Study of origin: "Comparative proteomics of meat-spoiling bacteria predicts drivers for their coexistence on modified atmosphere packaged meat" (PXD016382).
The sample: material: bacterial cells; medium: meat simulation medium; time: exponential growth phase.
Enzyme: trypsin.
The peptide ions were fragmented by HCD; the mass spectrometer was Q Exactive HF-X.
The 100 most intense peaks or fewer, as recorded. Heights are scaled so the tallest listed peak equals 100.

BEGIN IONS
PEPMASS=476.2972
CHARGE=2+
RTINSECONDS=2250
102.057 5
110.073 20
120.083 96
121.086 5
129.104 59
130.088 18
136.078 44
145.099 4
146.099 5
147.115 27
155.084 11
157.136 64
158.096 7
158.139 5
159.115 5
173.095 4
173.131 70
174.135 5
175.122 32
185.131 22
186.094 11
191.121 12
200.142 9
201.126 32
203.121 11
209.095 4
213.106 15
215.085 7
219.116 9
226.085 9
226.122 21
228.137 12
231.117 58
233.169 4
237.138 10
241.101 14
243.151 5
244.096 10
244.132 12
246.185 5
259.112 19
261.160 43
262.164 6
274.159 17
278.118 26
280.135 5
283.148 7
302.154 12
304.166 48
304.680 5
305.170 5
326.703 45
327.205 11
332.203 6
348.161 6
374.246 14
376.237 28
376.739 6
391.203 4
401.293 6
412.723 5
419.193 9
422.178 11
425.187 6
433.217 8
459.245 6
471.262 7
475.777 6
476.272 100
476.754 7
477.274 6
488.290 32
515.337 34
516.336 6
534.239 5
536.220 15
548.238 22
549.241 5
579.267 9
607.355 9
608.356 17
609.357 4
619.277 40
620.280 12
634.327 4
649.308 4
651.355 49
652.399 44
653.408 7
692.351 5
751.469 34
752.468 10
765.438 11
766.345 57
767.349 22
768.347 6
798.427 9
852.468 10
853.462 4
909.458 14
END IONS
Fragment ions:
110.073 → Imm-H
158.096 → y1-NH3
173.131 → a2
174.135 → a2 isotope
175.122 → y1
201.126 → b2
326.703 → y5++
327.205 → y5++ isotope
376.237 → y6++
376.739 → y6++ isotope
401.293 → y3
515.337 → y4
516.336 → y4 isotope
652.399 → y5
653.408 → y5 isotope
751.469 → y6
752.468 → y6 isotope
Likeliest peptide: SIVHNILR
Probability: 99%
Modified residues: none
Formula: C42H74N14O11
Mass error: +14.4 ppm
Share of listed intensity explained: 23%
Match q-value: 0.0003
Protein: Cell division protein FtsA (ftsA, A0A1D2LTL3)
Location: 164-171
Organism: Brochothrix thermosphacta
Precursor neutral mass: 950.580 Da
Further peaks fit a co-eluting peptide: ALFAEDER (2+), giving b2 185.131, y2 304.166, b3 332.203, y3 419.193, y4 548.238, y5 619.277, y6 766.345